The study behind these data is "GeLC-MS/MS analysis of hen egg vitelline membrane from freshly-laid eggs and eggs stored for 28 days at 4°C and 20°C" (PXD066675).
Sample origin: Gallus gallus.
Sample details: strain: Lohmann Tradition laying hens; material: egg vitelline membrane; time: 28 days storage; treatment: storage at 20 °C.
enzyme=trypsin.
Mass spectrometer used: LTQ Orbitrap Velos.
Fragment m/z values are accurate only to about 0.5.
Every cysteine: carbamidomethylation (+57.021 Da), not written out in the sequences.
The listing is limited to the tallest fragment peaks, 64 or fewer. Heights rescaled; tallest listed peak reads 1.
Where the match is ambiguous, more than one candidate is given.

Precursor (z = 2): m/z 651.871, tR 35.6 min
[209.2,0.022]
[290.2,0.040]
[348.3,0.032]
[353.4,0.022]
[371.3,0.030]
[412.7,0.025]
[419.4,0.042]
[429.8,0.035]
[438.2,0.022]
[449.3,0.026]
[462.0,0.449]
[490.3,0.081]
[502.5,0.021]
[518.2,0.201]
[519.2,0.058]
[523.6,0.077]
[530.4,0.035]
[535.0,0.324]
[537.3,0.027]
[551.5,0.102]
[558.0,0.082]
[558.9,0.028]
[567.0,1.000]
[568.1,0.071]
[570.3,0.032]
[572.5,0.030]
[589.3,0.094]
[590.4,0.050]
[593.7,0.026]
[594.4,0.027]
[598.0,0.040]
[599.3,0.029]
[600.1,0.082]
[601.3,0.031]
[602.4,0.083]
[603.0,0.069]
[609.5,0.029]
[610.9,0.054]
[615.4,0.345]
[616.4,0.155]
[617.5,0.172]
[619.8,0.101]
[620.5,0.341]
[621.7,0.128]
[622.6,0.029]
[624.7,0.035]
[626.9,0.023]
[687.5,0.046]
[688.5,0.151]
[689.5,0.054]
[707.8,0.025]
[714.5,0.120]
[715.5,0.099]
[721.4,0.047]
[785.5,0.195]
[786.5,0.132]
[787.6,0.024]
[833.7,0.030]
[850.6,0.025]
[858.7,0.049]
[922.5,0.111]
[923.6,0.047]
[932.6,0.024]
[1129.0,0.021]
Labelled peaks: y10++ 567.0 | y8++ 462.0 | y5 615.4 | y4 or b5 518.2 | y7 or b8 785.5 | y5 M+1 616.4 | b7 688.5 | y6 714.5 | y8 922.5 | b6 589.3 | y11++ 602.4 | a5 490.3 | b7 M+1 689.5 | y8 M+1 923.6 | y3 371.3 | b9 932.6
Suggested sequence: VAPLHAVPM[Oxidation]PVR
Match confidence: 98%
Modified residues: oxidation on M9 | Formula: C59H99N17O14S | Intensity explained: 52% | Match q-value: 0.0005 | Neutral mass: 1301.727 Da | Residues the ladder does not order: P3-L4, H5-A6, P8-M9, P10-R12